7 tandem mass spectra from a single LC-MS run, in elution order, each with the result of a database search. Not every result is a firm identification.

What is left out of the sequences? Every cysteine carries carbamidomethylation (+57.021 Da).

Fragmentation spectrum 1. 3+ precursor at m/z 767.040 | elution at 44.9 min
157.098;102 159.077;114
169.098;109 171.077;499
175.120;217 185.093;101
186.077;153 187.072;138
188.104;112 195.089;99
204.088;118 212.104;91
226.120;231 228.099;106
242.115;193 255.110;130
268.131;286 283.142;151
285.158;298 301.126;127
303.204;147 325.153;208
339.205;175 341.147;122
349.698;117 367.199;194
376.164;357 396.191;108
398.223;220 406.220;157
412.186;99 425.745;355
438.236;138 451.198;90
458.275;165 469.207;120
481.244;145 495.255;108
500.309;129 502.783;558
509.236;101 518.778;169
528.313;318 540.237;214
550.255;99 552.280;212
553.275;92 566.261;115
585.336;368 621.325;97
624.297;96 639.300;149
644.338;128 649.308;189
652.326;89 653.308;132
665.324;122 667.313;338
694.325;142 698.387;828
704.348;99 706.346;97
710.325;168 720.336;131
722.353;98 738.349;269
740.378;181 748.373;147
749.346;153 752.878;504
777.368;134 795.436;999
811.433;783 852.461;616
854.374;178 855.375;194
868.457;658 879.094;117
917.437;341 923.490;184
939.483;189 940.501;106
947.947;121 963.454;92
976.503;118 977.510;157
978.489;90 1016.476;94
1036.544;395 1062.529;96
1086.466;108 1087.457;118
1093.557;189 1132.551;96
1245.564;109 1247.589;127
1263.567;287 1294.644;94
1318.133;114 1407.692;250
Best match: GEGGPP[Oxidation]GVAGPP[Oxidation]GGSGPAGP[Oxidation]P[Oxidation]GPQGVK
How sure: 0.35
Next best: GEGGPP[Oxidation]GVAGPP[Oxidation]GGSGP[Oxidation]AGPP[Oxidation]GPQGVK (0.30)
Fragment ions (first sequence): 159.077 -> a2, 187.072 -> b2, 212.104 -> int. GGP, 226.120 -> int. AGP, 228.099 -> int. P[Oxidation]GG, 242.115 -> int. SGP, 268.131 -> int. GPP[Oxidation], 283.142 -> int. GPQ, 285.158 -> int. QGV, 303.204 -> y3, 325.153 -> int. GGPP[Oxidation], 341.147 -> int. EGGP, 349.698 -> y7++, 367.199 -> int. PP[Oxidation]GV, 396.191 -> int. P[Oxidation]GPQ, 406.220 -> y8++, 412.186 -> int. PP[Oxidation]GGS, 438.236 -> int. PP[Oxidation]GVA, 469.207 -> int. PP[Oxidation]GGSG, 495.255 -> int. PP[Oxidation]GVAG, 509.236 -> int. P[Oxidation]P[Oxidation]GPQ, 518.778 -> y11++, 528.313 -> y5, 552.280 -> int. P[Oxidation]GPQGV, 566.261 -> int. P[Oxidation]P[Oxidation]GPQG, 585.336 -> y6, 667.313 -> b8, 698.387 -> y7, 704.348 -> y16++, 720.336 -> b9-H2O, 738.349 -> b9, 752.878 -> y17++, 811.433 -> y8, 868.457 -> y9, 939.483 -> y10, 1036.544 -> y11, 1093.557 -> y12, 1245.564 -> b16-H2O, 1263.567 -> b16, 1294.644 -> y15, 1407.692 -> y16

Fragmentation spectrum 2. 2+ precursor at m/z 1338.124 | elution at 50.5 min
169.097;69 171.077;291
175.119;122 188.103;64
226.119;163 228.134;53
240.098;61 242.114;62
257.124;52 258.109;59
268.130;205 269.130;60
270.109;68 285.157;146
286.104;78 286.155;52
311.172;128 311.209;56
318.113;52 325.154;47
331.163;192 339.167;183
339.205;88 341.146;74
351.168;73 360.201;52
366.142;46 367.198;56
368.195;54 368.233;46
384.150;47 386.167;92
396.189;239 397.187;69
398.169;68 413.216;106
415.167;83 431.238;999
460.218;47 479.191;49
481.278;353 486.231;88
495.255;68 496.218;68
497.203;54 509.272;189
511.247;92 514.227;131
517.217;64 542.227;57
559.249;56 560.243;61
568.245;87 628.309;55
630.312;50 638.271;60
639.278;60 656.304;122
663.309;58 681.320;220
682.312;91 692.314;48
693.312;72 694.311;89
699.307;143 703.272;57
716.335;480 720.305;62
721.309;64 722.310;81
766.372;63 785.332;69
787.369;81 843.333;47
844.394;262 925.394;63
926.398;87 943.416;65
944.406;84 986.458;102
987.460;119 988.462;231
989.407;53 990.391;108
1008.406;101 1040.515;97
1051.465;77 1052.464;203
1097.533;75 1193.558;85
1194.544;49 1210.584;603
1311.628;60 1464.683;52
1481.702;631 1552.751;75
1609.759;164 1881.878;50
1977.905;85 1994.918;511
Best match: GDP[Oxidation]GPAGLP[Oxidation]GSQGAP[Oxidation]GTP[Oxidation]GPVGAP[Oxidation]GDAGQR
How sure: 0.70
Next best: none found
Fragment ions: 169.097 -> int. PA, 171.077 -> int. P[Oxidation]G, 175.119 -> y1, 226.119 -> int. GPA, 228.134 -> int. VGA, 242.114 -> int. GAP[Oxidation], 257.124 -> int. QGA, 258.109 -> a3, 268.130 -> int. P[Oxidation]GP, 286.104 -> b3, 286.155 -> y2-NH3, 311.172 -> int. GPVG, 339.167 -> int. P[Oxidation]GPA, 339.205 -> int. PAGL, 360.201 -> y3, 367.198 -> int. P[Oxidation]GPV, 386.167 -> int. P[Oxidation]GSQ, 396.189 -> int. P[Oxidation]GPAG, 431.238 -> y4, 495.255 -> int. P[Oxidation]GPVGA, 509.272 -> int. P[Oxidation]GPAGL, 514.227 -> int. P[Oxidation]GSQGA, 568.245 -> b7, 663.309 -> b8-H2O, 681.320 -> b8, 699.307 -> y7-NH3, 716.335 -> y7, 787.369 -> y8, 844.394 -> y9, 1040.515 -> y11, 1097.533 -> y12, 1193.558 -> y13-NH3, 1194.544 -> b14, 1210.584 -> y13, 1311.628 -> y14, 1464.683 -> y16-NH3, 1481.702 -> y16, 1552.751 -> y17, 1609.759 -> y18, 1881.878 -> y21, 1977.905 -> y22-NH3, 1994.918 -> y22

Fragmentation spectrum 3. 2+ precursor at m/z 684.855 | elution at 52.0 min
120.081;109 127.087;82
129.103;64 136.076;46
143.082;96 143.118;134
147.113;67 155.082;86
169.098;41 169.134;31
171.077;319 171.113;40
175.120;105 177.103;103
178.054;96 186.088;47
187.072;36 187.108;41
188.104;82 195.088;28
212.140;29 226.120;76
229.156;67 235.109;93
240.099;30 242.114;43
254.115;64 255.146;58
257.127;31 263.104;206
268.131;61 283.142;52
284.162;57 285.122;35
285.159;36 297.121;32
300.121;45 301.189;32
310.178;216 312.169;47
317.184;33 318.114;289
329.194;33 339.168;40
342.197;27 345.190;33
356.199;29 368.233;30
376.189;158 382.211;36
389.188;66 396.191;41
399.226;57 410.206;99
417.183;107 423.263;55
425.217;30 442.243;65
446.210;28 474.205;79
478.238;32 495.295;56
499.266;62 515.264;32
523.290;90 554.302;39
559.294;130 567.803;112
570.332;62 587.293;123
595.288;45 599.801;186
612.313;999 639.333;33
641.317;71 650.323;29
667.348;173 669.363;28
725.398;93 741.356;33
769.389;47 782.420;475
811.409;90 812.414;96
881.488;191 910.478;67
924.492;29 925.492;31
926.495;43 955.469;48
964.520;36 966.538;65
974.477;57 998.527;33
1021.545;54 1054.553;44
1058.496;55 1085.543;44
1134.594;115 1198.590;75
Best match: GIP[Oxidation]GM[Oxidation]VGLP[Oxidation]GPP[Oxidation]GR
How sure: 0.65
Next best: GIP[Oxidation]GM[Oxidation]VGLP[Oxidation]GP[Oxidation]PGR (0.10)
Fragment ions (first sequence): 143.118 -> a2, 171.113 -> b2, 175.120 -> y1, 268.131 -> int. P[Oxidation]GP, 284.162 -> b3, 318.114 -> int. P[Oxidation]GM[Oxidation], 345.190 -> y3, 417.183 -> int. P[Oxidation]GM[Oxidation]V, 425.217 -> y4-NH3, 442.243 -> y4, 474.205 -> int. P[Oxidation]GM[Oxidation]VG, 499.266 -> y5, 523.290 -> b6-CH4SO, 559.294 -> a6, 567.803 -> y12-CH4SO++, 587.293 -> b6, 595.288 -> y6-NH3, 599.801 -> y12++, 612.313 -> y6, 725.398 -> y7, 782.420 -> y8, 881.488 -> y9, 964.520 -> y10-CH4SO, 1021.545 -> y11-CH4SO, 1085.543 -> y11, 1134.594 -> y12-CH4SO, 1198.590 -> y12

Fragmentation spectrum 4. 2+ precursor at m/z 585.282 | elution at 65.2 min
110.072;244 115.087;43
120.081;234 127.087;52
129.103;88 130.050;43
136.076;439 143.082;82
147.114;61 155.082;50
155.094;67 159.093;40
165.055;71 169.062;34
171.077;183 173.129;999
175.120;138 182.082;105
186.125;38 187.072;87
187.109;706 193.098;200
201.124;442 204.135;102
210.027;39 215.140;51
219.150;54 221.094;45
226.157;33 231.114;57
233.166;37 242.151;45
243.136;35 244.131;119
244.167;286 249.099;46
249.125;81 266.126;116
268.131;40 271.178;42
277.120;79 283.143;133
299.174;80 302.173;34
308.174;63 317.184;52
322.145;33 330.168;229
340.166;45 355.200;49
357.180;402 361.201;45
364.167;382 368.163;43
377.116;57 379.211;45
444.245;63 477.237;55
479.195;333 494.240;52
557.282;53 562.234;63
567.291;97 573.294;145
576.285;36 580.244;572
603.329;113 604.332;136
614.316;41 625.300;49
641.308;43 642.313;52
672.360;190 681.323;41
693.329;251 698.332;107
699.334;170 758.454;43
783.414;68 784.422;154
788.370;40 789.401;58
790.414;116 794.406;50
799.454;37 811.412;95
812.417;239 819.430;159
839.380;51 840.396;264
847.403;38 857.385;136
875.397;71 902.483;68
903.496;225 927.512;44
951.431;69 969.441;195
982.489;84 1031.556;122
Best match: SLEFITN[Deamidated]CGK
How sure: 0.99
Next best: none found
Elemental formula: C50H80N12O18S; Intensity explained: 43%; Backbone bonds with an ion: 8 of 9
Fragment ions: 120.081 -> imm. F, 129.103 -> y1-H2O, 147.114 -> y1, 173.129 -> a2, 186.125 -> y2-H2O, 187.109 -> y2-NH3, 201.124 -> b2, 204.135 -> y2, 215.140 -> int. IT, 243.136 -> int. LE, 249.125 -> int. EF-CO, 277.120 -> int. EF, 302.173 -> a3, 330.168 -> b3, 364.167 -> y3, 377.116 -> int. TN[Deamidated]C, 477.237 -> b4, 479.195 -> y4, 562.234 -> y5-H2O, 580.244 -> y5, 693.329 -> y6, 840.396 -> y7, 951.431 -> y8-H2O, 969.441 -> y8

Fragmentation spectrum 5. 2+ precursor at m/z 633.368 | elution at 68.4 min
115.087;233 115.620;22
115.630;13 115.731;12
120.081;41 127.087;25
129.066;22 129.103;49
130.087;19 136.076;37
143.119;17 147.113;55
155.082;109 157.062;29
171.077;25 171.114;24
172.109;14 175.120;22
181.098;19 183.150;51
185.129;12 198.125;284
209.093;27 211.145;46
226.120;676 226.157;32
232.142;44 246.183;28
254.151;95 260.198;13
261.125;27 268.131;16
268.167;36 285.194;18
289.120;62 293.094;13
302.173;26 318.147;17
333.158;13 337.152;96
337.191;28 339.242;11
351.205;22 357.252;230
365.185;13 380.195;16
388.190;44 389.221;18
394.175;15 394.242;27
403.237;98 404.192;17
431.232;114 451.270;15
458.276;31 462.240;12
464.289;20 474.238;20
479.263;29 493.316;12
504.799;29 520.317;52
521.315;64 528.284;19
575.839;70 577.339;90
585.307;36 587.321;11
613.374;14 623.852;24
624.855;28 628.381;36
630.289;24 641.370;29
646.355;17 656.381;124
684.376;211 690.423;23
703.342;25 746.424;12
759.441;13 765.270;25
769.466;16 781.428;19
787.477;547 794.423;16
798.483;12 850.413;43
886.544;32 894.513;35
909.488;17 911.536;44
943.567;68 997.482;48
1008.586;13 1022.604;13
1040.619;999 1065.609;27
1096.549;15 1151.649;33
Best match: PQPGVPLGYPIK
How sure: 0.99
Next best: none found
Elemental formula: C61H96N14O15; Intensity explained: 67%; Backbone bonds with an ion: 10 of 11; Peptide ends: one end was not made by the enzyme
Fragment ions: 127.087 -> int. PG-CO, 129.103 -> y1-H2O, 130.087 -> y1-NH3, 136.076 -> imm. Y, 143.119 -> int. LG-CO, 147.113 -> y1, 155.082 -> int. PG, 171.114 -> int. LG, 183.150 -> int. PL-CO, 198.125 -> a2, 209.093 -> b2-NH3, 211.145 -> int. PL, 226.120 -> b2, 254.151 -> int. PGV, 260.198 -> y2, 261.125 -> int. YP, 268.167 -> int. PLG, 318.147 -> int. GYP, 339.242 -> y3-H2O, 351.205 -> int. PGVP, 357.252 -> y3, 380.195 -> b4, 394.242 -> y7++, 431.232 -> int. PLGY, 451.270 -> a5, 462.240 -> b5-NH3, 464.289 -> int. PGVPL, 479.263 -> b5, 520.317 -> y4, 521.315 -> int. PGVPLG, 528.284 -> int. PLGYP, 577.339 -> y5, 624.855 -> precursor-NH3++, 641.370 -> int. PLGYPI, 690.423 -> y6, 746.424 -> b8, 787.477 -> y7, 886.544 -> y8, 909.488 -> b9, 943.567 -> y9, 1040.619 -> y10, 1151.649 -> y11-NH3

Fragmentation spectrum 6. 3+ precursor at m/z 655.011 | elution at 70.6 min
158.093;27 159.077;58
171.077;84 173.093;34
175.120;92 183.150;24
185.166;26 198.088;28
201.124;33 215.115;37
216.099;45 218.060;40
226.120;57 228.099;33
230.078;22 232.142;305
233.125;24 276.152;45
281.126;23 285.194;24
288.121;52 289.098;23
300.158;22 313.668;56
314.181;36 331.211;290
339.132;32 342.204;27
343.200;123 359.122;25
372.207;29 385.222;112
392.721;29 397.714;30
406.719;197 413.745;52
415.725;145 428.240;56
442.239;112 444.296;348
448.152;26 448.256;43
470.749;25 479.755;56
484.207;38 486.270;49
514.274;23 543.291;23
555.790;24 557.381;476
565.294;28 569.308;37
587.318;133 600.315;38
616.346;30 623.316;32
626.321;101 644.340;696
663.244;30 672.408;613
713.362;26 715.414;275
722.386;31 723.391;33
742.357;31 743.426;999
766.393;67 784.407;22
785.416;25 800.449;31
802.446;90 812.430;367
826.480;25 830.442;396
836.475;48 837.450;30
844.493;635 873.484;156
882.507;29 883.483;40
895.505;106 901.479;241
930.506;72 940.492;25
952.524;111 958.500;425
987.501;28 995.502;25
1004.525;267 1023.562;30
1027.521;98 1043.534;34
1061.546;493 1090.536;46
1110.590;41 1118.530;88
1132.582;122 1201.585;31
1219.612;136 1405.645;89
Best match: RLN[Deamidated]TTGVSAGCTADLLVGR as its M+1 isotope
How sure: 0.90
Next best: none found
Elemental formula: C80H140N26O29S; Intensity explained: 72%; Backbone bonds with an ion: 15 of 18
Fragment ions: 158.093 -> y1-NH3, 159.077 -> int. TG, 173.093 -> int. TA, 175.120 -> y1, 198.088 -> int. SAG-H2O, 215.115 -> y2-NH3, 216.099 -> int. SAG, 218.060 -> int. GC, 232.142 -> y2, 288.121 -> int. TAD, 289.098 -> int. AGC, 300.158 -> int. ADL, 313.668 -> b6-H2O++, 314.181 -> y3-NH3, 331.211 -> y3, 342.204 -> int. DLL, 372.207 -> b7++, 385.222 -> b3, 406.719 -> b8-H2O++, 413.745 -> y8-H2O++, 415.725 -> b8++, 442.239 -> b9-H2O++, 444.296 -> y4, 448.152 -> int. CTAD, 470.749 -> b10-H2O++, 479.755 -> b10++, 486.270 -> b4, 557.381 -> y5, 569.308 -> b5-H2O, 587.318 -> b5, 616.346 -> a6, 644.340 -> b6, 672.408 -> y6, 802.446 -> a8, 812.430 -> b8-H2O, 826.480 -> y8-H2O, 830.442 -> b8, 844.493 -> y8, 873.484 -> a9, 901.479 -> b9, 930.506 -> a10, 940.492 -> b10-H2O, 958.500 -> b10, 987.501 -> y9-NH3, 1004.525 -> y9, 1043.534 -> y10-H2O, 1061.546 -> y10, 1090.536 -> a11, 1118.530 -> b11, 1132.582 -> y11, 1219.612 -> y12, 1405.645 -> b14

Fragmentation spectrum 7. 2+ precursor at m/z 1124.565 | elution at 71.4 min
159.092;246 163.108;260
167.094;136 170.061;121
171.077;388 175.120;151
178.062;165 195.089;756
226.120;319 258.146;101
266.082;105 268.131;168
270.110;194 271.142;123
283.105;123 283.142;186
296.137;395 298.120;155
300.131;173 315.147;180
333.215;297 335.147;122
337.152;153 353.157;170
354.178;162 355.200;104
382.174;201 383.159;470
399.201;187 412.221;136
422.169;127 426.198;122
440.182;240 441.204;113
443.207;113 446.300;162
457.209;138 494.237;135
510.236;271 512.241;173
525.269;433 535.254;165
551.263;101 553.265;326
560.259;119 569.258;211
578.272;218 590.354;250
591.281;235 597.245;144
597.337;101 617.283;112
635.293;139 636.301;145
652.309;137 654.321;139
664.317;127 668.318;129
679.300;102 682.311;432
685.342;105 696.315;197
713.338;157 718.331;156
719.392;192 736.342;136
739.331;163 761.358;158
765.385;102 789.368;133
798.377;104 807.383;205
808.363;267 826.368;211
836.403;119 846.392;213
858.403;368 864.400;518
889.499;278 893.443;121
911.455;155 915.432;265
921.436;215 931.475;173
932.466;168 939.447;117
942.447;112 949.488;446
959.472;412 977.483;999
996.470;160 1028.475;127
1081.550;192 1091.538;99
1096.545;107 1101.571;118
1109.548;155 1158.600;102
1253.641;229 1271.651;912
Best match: unassigned

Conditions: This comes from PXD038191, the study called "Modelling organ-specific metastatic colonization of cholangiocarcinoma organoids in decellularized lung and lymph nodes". Material from Homo sapiens was analysed. The sample: material: decellularized lung tissue. The digestion used trypsin. MS2 spectra: HCD, acquired on Orbitrap Fusion Lumos.